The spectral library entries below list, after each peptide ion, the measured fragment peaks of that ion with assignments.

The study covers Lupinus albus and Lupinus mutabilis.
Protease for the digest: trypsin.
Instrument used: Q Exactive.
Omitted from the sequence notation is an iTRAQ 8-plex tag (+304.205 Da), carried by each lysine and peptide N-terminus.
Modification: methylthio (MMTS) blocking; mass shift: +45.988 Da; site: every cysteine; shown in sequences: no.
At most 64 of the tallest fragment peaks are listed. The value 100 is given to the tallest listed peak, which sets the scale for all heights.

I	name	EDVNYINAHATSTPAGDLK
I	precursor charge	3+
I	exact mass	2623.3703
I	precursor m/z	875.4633
| M/Z | I(rel) (%) | Annotation |
| --- | --- | --- |
| 101.080 | 13 |  |
| 136.078 | 28 | Imm-Y |
| 139.089 | 17 |  |
| 141.098 | 23 |  |
| 143.108 | 47 |  |
| 145.108 | 63 |  |
| 147.111 | 25 |  |
| 149.119 | 20 |  |
| 157.111 | 14 |  |
| 161.113 | 17 |  |
| 163.109 | 25 |  |
| 185.118 | 14 |  |
| 188.122 | 12 |  |
| 191.108 | 11 |  |
| 201.178 | 100 |  |
| 203.186 | 21 |  |
| 205.193 | 24 |  |
| 219.196 | 85 |  |
| 221.197 | 22 |  |
| 223.204 | 25 |  |
| 305.212 | 42 | whole tag |
| 376.246 | 12 |  |
| 404.279 | 27 |  |
| 418.291 | 29 |  |
| 420.237 | 20 |  |
| 433.266 | 28 |  |
| 451.318 | 84 | y1 |
| 468.277 | 11 |  |
| 508.339 | 16 |  |
| 532.338 | 17 |  |
| 538.349 | 15 |  |
| 549.287 | 25 | b2 |
| 564.403 | 25 | y2 |
| 618.380 | 12 |  |
| 631.408 | 16 |  |
| 666.848 | 23 |  |
| 680.844 | 37 | b9++ |
| 716.363 | 33 | b10++ |
| 726.364 | 24 |  |
| 762.392 | 30 | b4 |
| 766.892 | 23 | b11++ |
| 842.930 | 14 |  |
| 844.445 | 16 |  |
| 845.453 | 20 |  |
| 852.977 | 36 |  |
| 857.500 | 17 |  |
| 865.975 | 31 |  |
| 869.127 | 27 |  |
| 904.542 | 51 | y6 |
| 921.478 | 13 |  |
| 925.458 | 34 | b5 |
| 975.498 | 11 |  |
| 1031.007 | 11 |  |
| 1038.541 | 20 | b6 |
| 1069.025 | 25 |  |
| 1092.618 | 15 | y8 |
| 1152.587 | 25 | b7 |
| 1160.592 | 13 |  |
| 1193.671 | 21 | y9 |
| 1202.657 | 22 |  |
| 1223.622 | 41 | b8 |
| 1264.709 | 18 | y10 |
| 1443.778 | 52 |  |
| 1529.798 | 15 |  |
Posterior probability: 98%

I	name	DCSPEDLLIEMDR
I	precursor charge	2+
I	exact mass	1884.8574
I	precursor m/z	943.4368
| M/Z | I(rel) (%) | Annotation |
| --- | --- | --- |
| 102.058 | 20 |  |
| 104.056 | 5 | Imm-M |
| 110.074 | 42 |  |
| 127.089 | 11 |  |
| 130.064 | 7 |  |
| 136.078 | 32 |  |
| 139.089 | 14 |  |
| 141.100 | 22 |  |
| 143.102 | 26 |  |
| 145.107 | 50 |  |
| 147.112 | 20 |  |
| 149.119 | 10 |  |
| 153.212 | 6 |  |
| 159.099 | 30 |  |
| 161.113 | 19 |  |
| 163.111 | 29 |  |
| 165.120 | 10 |  |
| 171.079 | 8 |  |
| 175.122 | 91 | y1 |
| 183.133 | 20 |  |
| 185.131 | 9 |  |
| 189.091 | 10 |  |
| 191.108 | 26 |  |
| 195.079 | 10 |  |
| 199.098 | 20 |  |
| 201.170 | 88 |  |
| 203.186 | 18 |  |
| 205.193 | 20 |  |
| 211.147 | 7 |  |
| 217.084 | 13 |  |
| 219.196 | 47 |  |
| 221.196 | 13 |  |
| 223.203 | 16 |  |
| 233.134 | 7 |  |
| 235.111 | 7 |  |
| 244.095 | 11 |  |
| 258.110 | 8 |  |
| 273.118 | 6 | y2-NH3 |
| 290.148 | 8 | y2 |
| 298.103 | 6 |  |
| 305.210 | 30 | whole tag |
| 312.154 | 6 |  |
| 318.165 | 6 |  |
| 330.168 | 7 |  |
| 367.708 | 6 |  |
| 404.277 | 8 |  |
| 420.236 | 100 | b1 |
| 451.319 | 63 |  |
| 541.245 | 15 | a2 |
| 569.239 | 18 | b2 |
| 656.264 | 25 | b3 |
| 695.368 | 31 |  |
| 889.482 | 72 | y7 |
| 934.433 | 21 | p-H2O++ |
| 997.390 | 44 | b6 |
| 1004.507 | 22 | y8 |
| 1223.557 | 24 | b8 |
| 1230.595 | 50 | y10 |
| 1317.628 | 25 | y11 |
| 1466.628 | 60 | y12 |
| 1581.659 | 75 |  |
Posterior probability: 99%

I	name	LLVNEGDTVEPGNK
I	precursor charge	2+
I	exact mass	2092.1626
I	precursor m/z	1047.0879
| M/Z | I(rel) (%) | Annotation |
| --- | --- | --- |
| 136.080 | 12 |  |
| 139.089 | 11 |  |
| 141.098 | 16 |  |
| 143.106 | 38 |  |
| 145.106 | 47 |  |
| 147.112 | 14 |  |
| 149.119 | 9 |  |
| 159.107 | 6 |  |
| 161.113 | 9 |  |
| 163.111 | 47 |  |
| 165.120 | 6 |  |
| 175.122 | 9 |  |
| 189.086 | 7 |  |
| 201.183 | 70 |  |
| 203.186 | 13 |  |
| 205.193 | 12 |  |
| 219.196 | 56 |  |
| 221.196 | 14 |  |
| 223.203 | 13 |  |
| 252.147 | 6 |  |
| 305.213 | 32 | whole tag |
| 319.192 | 7 |  |
| 369.207 | 30 |  |
| 376.250 | 20 |  |
| 390.302 | 10 | a1 |
| 418.295 | 71 | b1 |
| 434.254 | 13 |  |
| 436.256 | 9 |  |
| 451.319 | 88 | y1 |
| 482.290 | 9 |  |
| 531.383 | 58 | b2 |
| 535.324 | 14 |  |
| 564.405 | 25 |  |
| 580.353 | 5 |  |
| 594.362 | 7 |  |
| 630.442 | 44 | b3 |
| 719.435 | 100 | y4 |
| 744.493 | 15 | b4 |
| 763.509 | 13 |  |
| 794.437 | 11 |  |
| 821.578 | 16 |  |
| 823.439 | 6 |  |
| 839.592 | 64 |  |
| 865.572 | 75 |  |
| 873.531 | 17 | b5 |
| 930.559 | 10 | b6 |
| 941.658 | 19 |  |
| 947.539 | 10 | y6 |
| 956.539 | 21 |  |
| 965.540 | 91 |  |
| 982.519 | 11 |  |
| 1033.557 | 9 |  |
| 1036.550 | 9 |  |
| 1038.071 | 33 | p-H2O++ |
| 1210.542 | 7 |  |
| 1356.732 | 8 | b10-H2O |
| 1374.745 | 40 | b10 |
| 1463.728 | 20 | y11 |
| 1562.799 | 13 | y12 |
| 1625.848 | 17 | b13-NH3 |
| 1675.869 | 12 | y13 |
| 1770.920 | 7 |  |
| 1786.931 | 16 |  |
| 1788.947 | 43 |  |
Posterior probability: 99%

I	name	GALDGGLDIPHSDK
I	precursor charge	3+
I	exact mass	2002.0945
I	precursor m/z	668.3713
| M/Z | I(rel) (%) | Annotation |
| --- | --- | --- |
| 102.058 | 10 |  |
| 130.087 | 20 |  |
| 136.078 | 21 |  |
| 141.098 | 15 |  |
| 143.107 | 27 |  |
| 145.107 | 22 |  |
| 147.115 | 41 |  |
| 159.102 | 10 |  |
| 161.113 | 13 |  |
| 163.111 | 14 |  |
| 166.064 | 10 |  |
| 191.108 | 8 |  |
| 201.180 | 53 |  |
| 203.184 | 20 |  |
| 205.190 | 10 |  |
| 207.126 | 8 |  |
| 219.193 | 43 |  |
| 221.197 | 18 |  |
| 235.124 | 30 |  |
| 246.184 | 29 |  |
| 259.095 | 9 |  |
| 305.212 | 23 | whole tag |
| 359.708 | 10 |  |
| 362.234 | 10 | b1 |
| 376.247 | 32 |  |
| 395.724 | 34 | y4++ |
| 400.716 | 9 |  |
| 416.291 | 13 |  |
| 420.238 | 8 |  |
| 433.268 | 16 | b2 |
| 435.240 | 10 | y5-H2O++ |
| 444.250 | 53 | y5++ |
| 451.318 | 76 | y1 |
| 468.266 | 19 |  |
| 488.257 | 11 |  |
| 489.319 | 22 |  |
| 546.355 | 11 | b3 |
| 550.389 | 17 |  |
| 553.787 | 11 |  |
| 567.326 | 19 |  |
| 604.358 | 22 |  |
| 632.304 | 14 |  |
| 645.348 | 15 |  |
| 651.435 | 10 |  |
| 653.378 | 46 | y3 |
| 661.382 | 33 | b4 |
| 675.820 | 10 |  |
| 718.399 | 25 | b5 |
| 736.489 | 13 |  |
| 775.428 | 25 | b6 |
| 789.436 | 34 |  |
| 849.962 | 11 |  |
| 887.493 | 45 | y5 |
| 918.479 | 22 |  |
| 954.533 | 11 |  |
| 958.521 | 10 |  |
| 975.501 | 83 |  |
| 997.492 | 18 |  |
| 1003.536 | 100 | b8 |
| 1029.560 | 28 |  |
| 1060.589 | 12 |  |
| 1088.587 | 50 |  |
| 1116.617 | 25 | b9 |
| 1187.659 | 22 |  |
Posterior probability: 99%

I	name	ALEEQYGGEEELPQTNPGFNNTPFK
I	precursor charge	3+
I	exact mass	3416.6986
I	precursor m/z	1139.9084
| M/Z | I(rel) (%) | Annotation |
| --- | --- | --- |
| 136.078 | 9 | Imm-Y |
| 141.098 | 7 |  |
| 143.106 | 15 |  |
| 145.107 | 19 |  |
| 201.186 | 25 |  |
| 203.184 | 7 |  |
| 219.196 | 25 |  |
| 221.178 | 8 |  |
| 226.121 | 37 |  |
| 259.094 | 13 | int EE |
| 305.212 | 10 | whole tag |
| 309.154 | 15 | int PQT-H2O |
| 327.166 | 20 | int PQT |
| 376.253 | 29 | b1 |
| 416.196 | 8 | int NPGF |
| 423.202 | 16 |  |
| 441.211 | 25 | int PQTN |
| 451.319 | 36 | y1 |
| 477.260 | 30 |  |
| 489.334 | 20 | b2 |
| 530.241 | 8 |  |
| 614.313 | 11 |  |
| 618.374 | 23 | b3 |
| 631.286 | 10 | int PGFNNT |
| 654.355 | 13 | y9-H2O++ |
| 663.362 | 50 | y9++ |
| 695.439 | 100 | y3 |
| 713.440 | 7 |  |
| 747.419 | 26 | b4 |
| 796.486 | 20 | y4 |
| 865.946 | 7 |  |
| 874.460 | 16 | y13-H2O++ |
| 875.476 | 54 | b5 |
| 883.463 | 35 | y13++ |
| 896.439 | 9 |  |
| 910.532 | 13 | y5 |
| 1009.531 | 15 |  |
| 1021.515 | 7 | b6-NH3 |
| 1024.575 | 19 | y6 |
| 1038.541 | 40 | b6 |
| 1080.556 | 8 |  |
| 1095.562 | 20 | b7 |
| 1101.570 | 10 |  |
| 1131.592 | 11 |  |
| 1152.581 | 15 | b8 |
| 1171.639 | 7 | y7 |
| 1179.631 | 9 |  |
| 1228.657 | 10 | y8 |
| 1271.667 | 7 |  |
| 1281.628 | 28 | b9 |
| 1308.687 | 10 | y9-NH3 |
| 1325.715 | 76 | y9 |
| 1410.671 | 23 | b10 |
| 1439.753 | 14 | y10 |
| 1511.710 | 9 | a11 |
| 1539.716 | 69 | b11 |
| 1624.804 | 12 | a12 |
| 1634.778 | 10 | b12-H2O |
| 1652.794 | 88 | b12 |
| 1747.895 | 8 | y13-H2O |
| 1765.907 | 20 | y13 |
| 1803.932 | 13 |  |
| 1975.982 | 13 |  |
| 2092.960 | 7 |  |
Posterior probability: 99%